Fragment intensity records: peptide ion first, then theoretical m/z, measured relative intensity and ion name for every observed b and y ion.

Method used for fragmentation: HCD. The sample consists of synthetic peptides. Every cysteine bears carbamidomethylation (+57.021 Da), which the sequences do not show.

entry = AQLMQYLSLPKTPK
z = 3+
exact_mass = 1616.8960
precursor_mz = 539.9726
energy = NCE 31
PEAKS
> "147.113","14" "y1"
> "173.110","1" "y3++"
> "200.103","100" "b2"
> "244.166","27" "y2"
> "285.684","7" "y5++"
> "313.187","16" "b3"
> "342.226","2" "y6++"
> "345.213","9" "y3"
> "385.742","3" "y7++"
> "442.284","3" "y8++"
> "444.228","2" "b4"
> "523.816","15" "y9++"
> "570.361","68" "y5"
> "572.286","2" "b5"
> "587.845","32" "y10++"
> "653.365","51" "y11++"
> "683.445","13" "y6"
> "709.907","75" "y12++"
> "735.349","6" "b6"
> "770.477","59" "y7"
> "773.937","3" "y13++"
> "883.561","29" "y8"
> "1046.625","37" "y9"
> "1174.683","12" "y10"
$$$$

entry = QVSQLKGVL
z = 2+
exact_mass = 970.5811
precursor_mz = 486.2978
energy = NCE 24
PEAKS
> "132.102","74" "y1"
> "228.134","42" "b2"
> "231.170","7" "y2"
> "288.192","4" "y3"
> "315.166","7" "b3"
> "329.218","3" "y6++"
> "371.216","5" "b7++"
> "372.734","19" "y7++"
> "416.287","27" "y4"
> "420.751","20" "b8++"
> "443.225","2" "b4"
> "529.371","29" "y5"
> "556.309","5" "b5"
> "657.429","9" "y6"
> "684.404","3" "b6"
> "741.425","7" "b7"
> "744.461","100" "y7"
> "840.494","13" "b8"
> "843.530","5" "y8"
$$$$

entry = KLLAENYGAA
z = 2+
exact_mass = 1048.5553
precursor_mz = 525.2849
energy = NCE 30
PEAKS
> "161.092","48" "y2"
> "218.114","13" "y3"
> "242.186","5" "b2"
> "335.200","6" "b6++"
> "355.270","17" "b3"
> "381.177","6" "y4"
> "416.732","15" "b7++"
> "426.307","11" "b4"
> "445.243","19" "b8++"
> "495.220","4" "y5"
> "555.350","11" "b5"
> "669.393","65" "b6"
> "832.456","19" "b7"
> "889.478","100" "b8"
> "960.515","35" "b9"
$$$$

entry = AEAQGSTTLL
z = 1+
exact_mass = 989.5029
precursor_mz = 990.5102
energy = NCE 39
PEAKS
> "201.087","100" "b2"
> "245.186","7" "y2"
> "272.124","50" "b3"
> "400.183","11" "b4"
> "457.204","16" "b5"
> "544.236","3" "b6"
$$$$

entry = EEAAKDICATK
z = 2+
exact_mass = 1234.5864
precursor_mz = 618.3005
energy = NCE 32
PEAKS
> "147.113","36" "y1"
> "248.160","39" "y2"
> "259.092","44" "b2"
> "319.198","18" "y3"
> "330.130","30" "b3"
> "401.167","8" "b4"
> "418.221","24" "y7++"
> "453.739","24" "y8++"
> "459.205","2" "b8++"
> "479.228","34" "y4"
> "489.258","100" "y9++"
> "529.262","3" "b5"
> "553.779","35" "y10++"
> "592.312","38" "y5"
> "644.289","13" "b6"
> "707.339","90" "y6"
> "757.373","6" "b7"
> "835.434","67" "y7"
> "906.471","50" "y8"
> "917.403","5" "b8"
> "977.508","54" "y9"
> "988.440","8" "b9"
> "1089.488","5" "b10"
> "1106.551","3" "y10"
$$$$